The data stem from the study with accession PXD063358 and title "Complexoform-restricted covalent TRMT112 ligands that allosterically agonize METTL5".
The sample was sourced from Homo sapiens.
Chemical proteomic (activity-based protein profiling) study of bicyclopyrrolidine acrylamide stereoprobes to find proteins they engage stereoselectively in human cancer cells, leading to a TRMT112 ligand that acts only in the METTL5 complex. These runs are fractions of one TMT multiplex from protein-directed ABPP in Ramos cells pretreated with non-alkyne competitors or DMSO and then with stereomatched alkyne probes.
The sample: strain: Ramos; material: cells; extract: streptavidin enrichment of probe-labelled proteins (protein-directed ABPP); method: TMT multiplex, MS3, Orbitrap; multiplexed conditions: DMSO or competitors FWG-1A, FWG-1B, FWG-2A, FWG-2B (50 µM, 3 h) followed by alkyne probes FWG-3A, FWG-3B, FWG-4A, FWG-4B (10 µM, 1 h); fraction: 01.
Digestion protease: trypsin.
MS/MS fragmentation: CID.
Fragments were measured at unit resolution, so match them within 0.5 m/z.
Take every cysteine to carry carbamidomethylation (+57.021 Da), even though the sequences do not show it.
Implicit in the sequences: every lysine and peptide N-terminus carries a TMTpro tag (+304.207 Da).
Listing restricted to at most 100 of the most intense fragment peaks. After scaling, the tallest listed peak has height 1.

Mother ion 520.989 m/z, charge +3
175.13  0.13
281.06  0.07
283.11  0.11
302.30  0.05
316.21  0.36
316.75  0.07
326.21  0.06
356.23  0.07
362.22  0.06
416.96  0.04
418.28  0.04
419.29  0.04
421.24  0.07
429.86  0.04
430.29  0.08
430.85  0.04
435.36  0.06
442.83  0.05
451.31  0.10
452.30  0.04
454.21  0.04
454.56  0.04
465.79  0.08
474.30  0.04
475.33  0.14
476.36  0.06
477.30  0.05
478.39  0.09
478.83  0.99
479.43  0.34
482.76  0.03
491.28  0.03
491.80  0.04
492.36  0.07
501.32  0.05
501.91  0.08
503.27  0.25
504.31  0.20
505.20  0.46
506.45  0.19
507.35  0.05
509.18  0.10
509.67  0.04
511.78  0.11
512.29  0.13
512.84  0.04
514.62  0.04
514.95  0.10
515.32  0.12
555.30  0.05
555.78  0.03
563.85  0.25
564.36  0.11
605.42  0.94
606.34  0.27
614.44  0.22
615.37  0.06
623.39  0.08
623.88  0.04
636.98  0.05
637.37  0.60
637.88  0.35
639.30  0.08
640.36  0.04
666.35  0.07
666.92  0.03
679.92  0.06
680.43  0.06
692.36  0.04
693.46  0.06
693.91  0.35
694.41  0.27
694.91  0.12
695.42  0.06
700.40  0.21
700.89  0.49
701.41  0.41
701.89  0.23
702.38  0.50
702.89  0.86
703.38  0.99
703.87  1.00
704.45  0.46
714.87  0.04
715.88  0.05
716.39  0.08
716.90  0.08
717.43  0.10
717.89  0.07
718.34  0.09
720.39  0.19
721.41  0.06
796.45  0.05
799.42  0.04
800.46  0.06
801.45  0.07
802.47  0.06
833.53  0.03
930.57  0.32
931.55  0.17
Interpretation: GLRPLDVAFLR, probability 0.99
Modifications: only the fixed ones
Theoretical neutral mass: 1559.9472 Da
Bond coverage: 10 of 10
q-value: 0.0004
From protein: Septin-1 (SEPTIN1, Q8WYJ6)
Protein's organism: Homo sapiens
Precursor neutral mass: 1559.945 Da
Residues the ladder does not order: none
Marked peaks: [(478.83, "b(6)++"), (605.42, "y(5)"), (637.37, "b(9)++"), (316.21, "b(3)++"), (693.91, "b(10)++"), (930.57, "y(8)"), (606.34, "y(5) iso1"), (563.85, "b(8)++"), (614.44, "b(3)-NH3"), (506.45, "y(4)"), (720.39, "y(6)"), (931.55, "y(8) iso1"), (475.33, "b(2)"), (175.13, "y(1)"), (515.32, "parent-H2O+++"), (465.79, "y(8)++"), (362.22, "b(1)"), (721.41, "y(6) iso1"), (435.36, "y(3)"), (615.37, "b(3)-NH3 iso1"), (476.36, "b(2) iso1"), (507.35, "y(4) iso1"), (833.53, "y(7)")]